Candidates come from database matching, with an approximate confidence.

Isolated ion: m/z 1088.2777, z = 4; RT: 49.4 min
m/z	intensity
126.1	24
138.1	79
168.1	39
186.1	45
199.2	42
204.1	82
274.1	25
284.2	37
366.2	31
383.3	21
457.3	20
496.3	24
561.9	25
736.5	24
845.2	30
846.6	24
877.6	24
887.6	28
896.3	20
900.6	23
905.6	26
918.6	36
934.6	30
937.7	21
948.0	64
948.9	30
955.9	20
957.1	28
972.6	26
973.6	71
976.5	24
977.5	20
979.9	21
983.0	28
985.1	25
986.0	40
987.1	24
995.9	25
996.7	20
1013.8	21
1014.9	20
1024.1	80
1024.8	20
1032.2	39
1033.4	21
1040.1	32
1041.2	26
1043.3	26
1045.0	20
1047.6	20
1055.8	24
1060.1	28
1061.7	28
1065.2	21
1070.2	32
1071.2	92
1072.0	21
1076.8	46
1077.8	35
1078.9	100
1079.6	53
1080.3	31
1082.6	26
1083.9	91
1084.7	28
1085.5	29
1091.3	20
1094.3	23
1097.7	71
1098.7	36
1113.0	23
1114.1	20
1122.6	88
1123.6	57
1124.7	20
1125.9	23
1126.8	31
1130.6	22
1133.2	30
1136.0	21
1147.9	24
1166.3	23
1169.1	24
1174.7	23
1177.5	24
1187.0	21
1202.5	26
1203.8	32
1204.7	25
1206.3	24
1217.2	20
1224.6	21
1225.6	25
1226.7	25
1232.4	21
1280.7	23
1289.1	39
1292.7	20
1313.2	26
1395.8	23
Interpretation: LIDDYDSTKSGLDHKFQDDPDGLHQLDGTPLTAEDIVHK as its M+1 isotope
ID confidence: 90%
Mods: none; Chemical formula: C189H290N50O68; Monoisotopic mass: 4348.0772 Da; Explained intensity: 30%; Bonds covered: 15 of 38; From protein: Secretogranin-3 (SCG3, Q8WXD2); Location: 116-154; Taxon: Homo sapiens; Neutral mass: 4349.082 Da (M+1 peak); Stretches of unproven order: L1-D4, Y5-K15, Q17-D18, P20-D21, H24-Q25, G28-T29, P30-D35, H38-K39
Annotated peaks:
  199.2 a2+
  284.2 y2+
  383.3 y3+
  457.3 b4+
  496.3 y4+
  561.9 y10++
  845.2 b15++
  887.6 y16++
  918.6 b16++
  948.0 b25+++
  972.6 y18++
  1024.1 b27+++
  1040.1 b18++
  1076.8 b29+++
  1078.9 y20++
  1097.7 b19++
  1122.6 y10+
  1123.6 y10+ M+1
  1136.0 y21++
  1177.5 b11-H2O+
  1203.8 b21++
  1232.4 b22++
  1280.7 y12+
  1395.8 y13+

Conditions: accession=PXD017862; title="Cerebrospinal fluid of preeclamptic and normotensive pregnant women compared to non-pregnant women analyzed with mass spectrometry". The sample originates from Homo sapiens. Experimental condition: material: cerebrospinal fluid. Digestion protease: trypsin. Setup: Orbitrap Fusion Lumos, HCD. Expect fragment mass errors of up to 0.5 m/z.